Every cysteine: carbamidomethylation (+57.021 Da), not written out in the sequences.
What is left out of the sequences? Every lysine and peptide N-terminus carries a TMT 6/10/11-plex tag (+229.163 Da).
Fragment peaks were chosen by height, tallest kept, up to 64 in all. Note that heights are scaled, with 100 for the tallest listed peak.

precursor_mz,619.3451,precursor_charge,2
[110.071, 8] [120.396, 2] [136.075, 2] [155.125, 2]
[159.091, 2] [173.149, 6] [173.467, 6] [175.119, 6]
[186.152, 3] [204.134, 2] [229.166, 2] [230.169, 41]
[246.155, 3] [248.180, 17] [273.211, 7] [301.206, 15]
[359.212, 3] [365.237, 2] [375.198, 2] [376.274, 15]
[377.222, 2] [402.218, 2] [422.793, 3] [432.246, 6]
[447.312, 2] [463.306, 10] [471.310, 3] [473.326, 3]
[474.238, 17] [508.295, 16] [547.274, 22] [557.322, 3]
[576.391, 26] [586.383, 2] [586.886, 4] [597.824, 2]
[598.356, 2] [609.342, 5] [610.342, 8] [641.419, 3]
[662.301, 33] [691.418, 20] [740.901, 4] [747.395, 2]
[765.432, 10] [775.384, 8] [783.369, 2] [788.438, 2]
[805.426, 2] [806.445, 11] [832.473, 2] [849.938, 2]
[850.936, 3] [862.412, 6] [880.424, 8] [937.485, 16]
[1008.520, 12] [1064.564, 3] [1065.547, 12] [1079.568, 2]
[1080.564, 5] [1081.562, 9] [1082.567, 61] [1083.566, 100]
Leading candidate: AMDDLSK, probability 0.99
Cleavages seen: 6 of 6; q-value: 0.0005; Source protein: Putative GTPase activating protein (CTHT_0054710, G0SBT4); Protein positions: 410-416; Observed mass: 1236.676 Da; Residues whose order the peaks leave open: none
Peak annotations:
| m/z | ion |
|---|---|
| 230.169 | tag ion |
| 273.211 | a1 |
| 301.206 | b1 |
| 376.274 | y1 |
| 432.246 | b2 |
| 463.306 | y2 |
| 547.274 | b3 |
| 576.391 | y3 |
| 610.342 | precursor-H2O^2 |
| 662.301 | b4 |
| 691.418 | y4 |
| 775.384 | b5 |
| 788.438 | y5-H2O |
| 806.445 | y5 |
| 862.412 | b6 |
| 937.485 | y6 |

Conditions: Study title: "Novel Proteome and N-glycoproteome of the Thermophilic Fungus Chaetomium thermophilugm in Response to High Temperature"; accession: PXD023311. The sample derives from Thermochaetoides thermophila. Recorded for this sample: strain: CGMCC 3.17990; material: mycelium; medium: CCM medium; time: 3 days growth; temperature: 30, 50 and 55 °C mixed in one TMT set; fraction: 11. The digestion used trypsin. Instrument = Q Exactive Plus; fragmentation = HCD.